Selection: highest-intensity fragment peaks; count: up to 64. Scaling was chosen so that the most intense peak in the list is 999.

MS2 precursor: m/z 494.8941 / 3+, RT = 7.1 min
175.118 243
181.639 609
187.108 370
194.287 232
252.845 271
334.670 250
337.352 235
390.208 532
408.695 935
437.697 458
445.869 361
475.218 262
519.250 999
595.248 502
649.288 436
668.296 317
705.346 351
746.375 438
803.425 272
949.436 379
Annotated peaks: 175.12 [y1], 390.21 [y3], 408.70 [y6-H2O²⁺], 445.87 [y10³⁺], 475.22 [y7²⁺], 519.25 [y4], 595.25 [y9-H2O²⁺], 649.29 [b5], 668.30 [y10²⁺], 705.35 [y5], 949.44 [y7]
Possible peptides:
* FKEEDEK(cm)ESQR, likely, 75%

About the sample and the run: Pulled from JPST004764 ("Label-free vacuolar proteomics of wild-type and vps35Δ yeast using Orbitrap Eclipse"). The analysed material came from Saccharomyces cerevisiae. Sample details: strain: BY4741; material: isolated vacuoles; genotype: vps35 deletion; time: stationary phase. The digest was prepared with trypsin. Instrument and fragmentation method: Orbitrap Eclipse, HCD.